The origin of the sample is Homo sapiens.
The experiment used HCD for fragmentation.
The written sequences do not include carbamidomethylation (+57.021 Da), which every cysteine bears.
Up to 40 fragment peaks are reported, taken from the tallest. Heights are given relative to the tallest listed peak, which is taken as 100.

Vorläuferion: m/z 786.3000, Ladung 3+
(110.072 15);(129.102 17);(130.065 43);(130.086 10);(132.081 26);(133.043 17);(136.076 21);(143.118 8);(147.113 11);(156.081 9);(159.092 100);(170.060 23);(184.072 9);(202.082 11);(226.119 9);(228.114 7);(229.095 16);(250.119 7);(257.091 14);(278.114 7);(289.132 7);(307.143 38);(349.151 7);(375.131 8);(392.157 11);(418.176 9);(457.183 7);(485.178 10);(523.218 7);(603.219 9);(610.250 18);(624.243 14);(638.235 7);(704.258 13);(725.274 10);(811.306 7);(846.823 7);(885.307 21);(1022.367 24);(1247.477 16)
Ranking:
1) WSNNYAVDCPQHCDSSECK	0.90
Molecular formula: C95H137N29O36S3
Theoretical neutral mass: 2355.8943 Da
Precursor error: -6.8 ppm
Explained intensity: 77%
Order not shown by the fragments: W1-Y5, V7-D8, P10-Q11, S16-E17
Peak labels: 110.072: Imm-H, 129.102: y1-18, 130.086: y1-17, 133.043: Imm-C(cam), 136.076: Imm-Y, 147.113: y1, 159.092: Imm-W, 184.072: internal-SN-18, 202.082: internal-SN, 226.119: internal-PQ, 229.095: internal-NN, 250.119: internal-NY-28, 278.114: internal-NY, 289.132: y2-18, 307.143: y2, 349.151: internal-NYA, 375.131: internal-VDC, 392.157: internal-NNY, 418.176: y3-18, 485.178: b4-17, 523.218: y4, 610.250: y5, 624.243: y10^2+, 638.235: internal-PQHCD, 704.258: y11^2+, 725.274: y6, 811.306: y13^2+, 846.823: y14^2+, 885.307: y7, 1022.367: y8, 1247.477: y10